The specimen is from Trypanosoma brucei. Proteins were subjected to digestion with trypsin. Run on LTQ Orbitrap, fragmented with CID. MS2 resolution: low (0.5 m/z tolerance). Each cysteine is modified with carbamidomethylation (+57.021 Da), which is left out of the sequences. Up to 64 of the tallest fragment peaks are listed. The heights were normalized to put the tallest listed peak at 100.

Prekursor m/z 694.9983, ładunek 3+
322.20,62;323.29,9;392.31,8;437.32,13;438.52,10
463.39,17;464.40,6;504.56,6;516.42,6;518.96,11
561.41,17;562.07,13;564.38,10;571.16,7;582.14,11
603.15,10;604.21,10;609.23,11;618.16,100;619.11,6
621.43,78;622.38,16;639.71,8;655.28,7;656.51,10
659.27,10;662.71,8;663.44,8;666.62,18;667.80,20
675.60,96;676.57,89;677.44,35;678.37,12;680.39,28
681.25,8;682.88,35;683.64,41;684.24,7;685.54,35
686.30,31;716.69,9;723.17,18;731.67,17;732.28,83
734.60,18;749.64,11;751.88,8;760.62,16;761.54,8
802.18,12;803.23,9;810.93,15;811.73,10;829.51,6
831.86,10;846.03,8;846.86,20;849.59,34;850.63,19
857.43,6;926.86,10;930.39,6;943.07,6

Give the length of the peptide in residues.
Its length is 19 residues.

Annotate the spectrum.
{"y3": 392.31, "y4": 463.39, "y4 isotope": 464.40, "b9++": 504.56, "b10++": 561.41, "y5": 564.38, "b11++": 618.16, "y6": 621.43, "y6 isotope": 622.38, "b12-H2O++": 666.62, "b12++": 675.60, "b13-H2O++": 723.17, "b13++": 732.28, "y7": 734.60, "y14++ or b6": 749.64, "b14++": 760.62, "b15-H2O++": 802.18, "b15++": 810.93, "b16++": 846.86, "y8": 849.59, "y8 isotope": 850.63, "b17++": 926.86, "y17++": 943.07}

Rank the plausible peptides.
#1 TPIHHYSGNNLDLGTACGR - very strong

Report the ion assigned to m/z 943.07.
The peak at m/z 943.07 is assigned to y17++, which represents the last 17 residues (IHHYSGNNLDLGTACGR), charge 2+.

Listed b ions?
b9, b10, b11, b12, b13, b14, b15, b16 and b17.